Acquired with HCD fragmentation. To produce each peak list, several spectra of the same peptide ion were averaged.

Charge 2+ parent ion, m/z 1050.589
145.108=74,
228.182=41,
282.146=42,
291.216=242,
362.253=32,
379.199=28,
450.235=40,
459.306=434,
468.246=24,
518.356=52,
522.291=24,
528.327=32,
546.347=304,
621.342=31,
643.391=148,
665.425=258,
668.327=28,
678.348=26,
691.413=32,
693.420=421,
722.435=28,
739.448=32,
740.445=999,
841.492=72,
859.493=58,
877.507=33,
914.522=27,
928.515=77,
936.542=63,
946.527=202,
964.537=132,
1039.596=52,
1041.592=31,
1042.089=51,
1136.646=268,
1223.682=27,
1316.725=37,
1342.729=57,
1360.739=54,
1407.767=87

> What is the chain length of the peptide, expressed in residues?
Number of residues: 16.

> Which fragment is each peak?
y_6 740.445
y_3 459.306
b_3 693.420
b_2 546.347
y_10 1136.646
a_3 665.425
y_1 291.216
b_6-H2O 946.527
y_5 643.391
b_6 964.537
y_13 1407.767
whole tag 145.108
y_7 841.492
a_6 936.542
b_5-H2O 859.493
b_10-H2O 1342.729
b_10 1360.739
y_9 1039.596
a_2 518.356
p-H2O 2+ isotope 1042.089
SPP internal 282.146
PPSPA internal 450.235
b_5 877.507
y_4-H2O 528.327
y_2 362.253
b_9-H2O 2+ 621.342
p-H2O 2+ 1041.592
y_6-H2O 722.435
PPSP internal 379.199
y_11 1223.682

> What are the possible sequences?
(itraq4)-EK(itraq4)FPSSPPTTPPSPAK(itraq4)
Probability correct: 0.99

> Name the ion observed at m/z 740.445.
m/z 740.445 is due to y_6, that is, the last 6 residues (PPSPAK), charge 1+.

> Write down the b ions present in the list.
b2, b3, b5, b6 and b10.